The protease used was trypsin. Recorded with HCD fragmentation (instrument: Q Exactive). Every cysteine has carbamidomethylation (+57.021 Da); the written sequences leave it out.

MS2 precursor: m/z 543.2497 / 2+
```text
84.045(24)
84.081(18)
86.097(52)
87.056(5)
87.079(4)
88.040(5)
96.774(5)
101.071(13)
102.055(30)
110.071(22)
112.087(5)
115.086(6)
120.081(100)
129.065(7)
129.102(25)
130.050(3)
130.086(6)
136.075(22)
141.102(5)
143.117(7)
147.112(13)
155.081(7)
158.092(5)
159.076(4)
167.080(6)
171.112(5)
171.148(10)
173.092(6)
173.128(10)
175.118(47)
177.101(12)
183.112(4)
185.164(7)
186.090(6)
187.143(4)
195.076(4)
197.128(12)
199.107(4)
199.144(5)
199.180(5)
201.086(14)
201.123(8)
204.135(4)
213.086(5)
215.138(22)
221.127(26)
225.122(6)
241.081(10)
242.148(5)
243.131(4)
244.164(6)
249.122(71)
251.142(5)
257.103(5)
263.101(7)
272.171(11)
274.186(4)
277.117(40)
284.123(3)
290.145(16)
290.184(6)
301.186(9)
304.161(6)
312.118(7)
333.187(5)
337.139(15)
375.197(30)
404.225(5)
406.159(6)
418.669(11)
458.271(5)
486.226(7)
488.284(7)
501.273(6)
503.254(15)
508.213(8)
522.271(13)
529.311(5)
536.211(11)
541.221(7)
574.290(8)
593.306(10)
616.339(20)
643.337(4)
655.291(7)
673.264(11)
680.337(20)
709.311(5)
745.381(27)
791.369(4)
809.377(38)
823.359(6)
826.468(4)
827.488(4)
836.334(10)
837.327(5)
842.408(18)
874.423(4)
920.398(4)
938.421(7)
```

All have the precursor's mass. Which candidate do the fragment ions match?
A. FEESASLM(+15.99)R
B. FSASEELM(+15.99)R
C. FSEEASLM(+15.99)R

Candidate A: FEESASLM(+15.99)R. The counts of b and y ions that match are 8 for A, 2 for B and 4 for C.

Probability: 99%
Fragment matches:
- 175.118: y1
- 522.271: y4
- 593.306: y5
- 680.337: y6
- 809.377: y7
- 938.421: y8
- 277.117: b2
- 406.159: b3
- 158.092: y1-NH3
- 458.271: y4-CH4SO
- 616.339: y6-CH4SO
- 745.381: y7-CH4SO
- 791.369: y7-H2O
- 874.423: y8-CH4SO
- 249.122: a2
- 84.045: imm. E-H2O
- 86.097: imm. L/I
- 102.055: imm. E
- 112.087: imm. R-NH3
- 120.081: imm. F